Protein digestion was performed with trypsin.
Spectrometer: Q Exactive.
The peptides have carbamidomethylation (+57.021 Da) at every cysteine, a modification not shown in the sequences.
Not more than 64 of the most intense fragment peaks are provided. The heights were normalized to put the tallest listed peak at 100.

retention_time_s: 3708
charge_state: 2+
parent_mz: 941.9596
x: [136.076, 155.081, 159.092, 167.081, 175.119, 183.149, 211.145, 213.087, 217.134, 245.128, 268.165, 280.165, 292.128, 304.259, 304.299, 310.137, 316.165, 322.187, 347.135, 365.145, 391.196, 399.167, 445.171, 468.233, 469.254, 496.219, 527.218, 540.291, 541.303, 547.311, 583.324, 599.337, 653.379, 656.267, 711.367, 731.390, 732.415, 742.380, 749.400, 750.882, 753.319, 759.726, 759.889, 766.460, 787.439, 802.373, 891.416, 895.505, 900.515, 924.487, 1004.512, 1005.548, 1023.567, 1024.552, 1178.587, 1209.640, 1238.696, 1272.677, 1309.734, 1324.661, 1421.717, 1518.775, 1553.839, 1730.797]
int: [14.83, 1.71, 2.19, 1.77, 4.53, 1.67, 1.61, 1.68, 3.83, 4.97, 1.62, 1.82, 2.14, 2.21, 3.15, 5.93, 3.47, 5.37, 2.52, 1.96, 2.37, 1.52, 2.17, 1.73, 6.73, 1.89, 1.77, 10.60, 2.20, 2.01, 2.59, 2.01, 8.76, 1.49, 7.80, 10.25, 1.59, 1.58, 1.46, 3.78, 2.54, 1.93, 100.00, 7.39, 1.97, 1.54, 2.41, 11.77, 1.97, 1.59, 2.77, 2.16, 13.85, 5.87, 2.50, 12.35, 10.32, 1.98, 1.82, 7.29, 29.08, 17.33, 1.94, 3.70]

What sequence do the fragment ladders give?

Precursor record: m/z 941.9596 | charge 2+ | neutral mass 1881.905 Da.

y series, read from the C-terminus, starting from water plus a proton (19.018):
y1 175.119: +156.101 = R
y2 322.187: +147.068 = F
y3 469.254: +147.067 = F
y4 540.291: +71.037 = A
y5 653.379: +113.088 = L/I
y6 766.460: +113.081 = L/I
y7 895.505: +129.045 = E
y8 1023.567: +128.062 = Q
y9 1209.640: +186.073 = W
y10 1324.661: +115.021 = D
y11 1421.717: +97.056 = P
y12 1518.775: +97.058 = P
Gap between the last y ion and the whole peptide (MH+): 364.14 = an unresolved gap

What the steps support is [364.14]PPDWQELLAFFR; they leave the rest open. L = Leu or Ile.

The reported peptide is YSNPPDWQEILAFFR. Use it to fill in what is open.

The gap of 364.14 is YSN, calculated 364.138.
Total: 1881.905 Da calculated, 1881.905 Da from the precursor.

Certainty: 99%
Identified fragments: 759.889 y12^2, 1421.717 y11, 1518.775 y12, 136.076 imm. Y, 1023.567 y8, 1209.640 y9, 895.505 y7, 540.291 y4, 653.379 y5, 711.367 y11^2, 766.460 y6, 1324.661 y10, 469.254 y3, 310.137 internal PPD, 322.187 y2, 175.119 y1, 750.882 y12-18^2, 753.319 internal PPDWQE, 347.135 b3-18, 159.092 imm. W, 445.171 b4-17, 1005.548 y8-18, 365.145 b3, 496.219 internal PPDW, 213.087 internal PD, 399.167 internal PDW, 656.267 b6-18
Likely co-fragmented peptide: VYQATWAALPGLPFAPSLPLPLSETGK, 3+, precursor 942.18. Ions: 391.196 b3, 731.390 y7, 1004.512 b9, 1238.696 y12, 1309.734 y13